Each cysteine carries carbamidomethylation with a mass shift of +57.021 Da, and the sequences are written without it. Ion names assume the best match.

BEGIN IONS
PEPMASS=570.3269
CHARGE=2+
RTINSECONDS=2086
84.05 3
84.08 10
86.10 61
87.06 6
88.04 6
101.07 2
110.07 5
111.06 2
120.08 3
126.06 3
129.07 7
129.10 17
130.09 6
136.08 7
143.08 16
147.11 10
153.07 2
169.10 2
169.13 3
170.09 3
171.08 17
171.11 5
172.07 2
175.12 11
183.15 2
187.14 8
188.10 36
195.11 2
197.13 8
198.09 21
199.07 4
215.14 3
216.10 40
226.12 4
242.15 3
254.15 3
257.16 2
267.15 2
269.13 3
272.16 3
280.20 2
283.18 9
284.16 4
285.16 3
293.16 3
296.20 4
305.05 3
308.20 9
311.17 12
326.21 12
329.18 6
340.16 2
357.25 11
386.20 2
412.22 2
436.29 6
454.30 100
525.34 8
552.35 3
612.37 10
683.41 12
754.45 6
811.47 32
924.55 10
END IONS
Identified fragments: 147.11 = y1; 357.25 = y3; 454.30 = y4; 525.34 = y5; 612.37 = y6; 683.41 = y7; 754.45 = y8; 811.47 = y9; 924.55 = y10; 216.10 = b2; 329.18 = b3; 386.20 = b4; 129.10 = y1-H2O; 130.09 = y1-NH3; 436.29 = y4-H2O; 198.09 = b2-H2O; 199.07 = b2-NH3; 311.17 = b3-H2O; 87.06 = a1; 188.10 = a2; 101.07 = internal GA-CO; 129.07 = internal GA; 143.08 = internal AA; 169.10 = internal AP; 171.11 = internal LG; 187.14 = internal TL-CO; 195.11 = internal PP; 197.13 = internal TL-H2O; 215.14 = internal TL; 242.15 = internal LGA; 254.15 = internal TLG-H2O; 272.16 = internal TLG; 308.20 = internal PPI; 84.08 = Imm-K-NH3; 86.10 = Imm-L/I
First choice: NTLGAASAPPIK
Reliability: secure
Modified residues: none; Monoisotopic mass: 1138.6346 Da; Explained intensity: 80%; Backbone bonds with an ion: 9 of 11; Residues whose order the peaks leave open: N1-T2, P10-I11

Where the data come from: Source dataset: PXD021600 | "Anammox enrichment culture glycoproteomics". The study's record names Candidatus Kuenenia stuttgartensis and Candidatus Brocadia sapporoensis. Sample details: material: enrichment culture biomass. The enzyme used for digestion was trypsin. Setup: Q Exactive, HCD.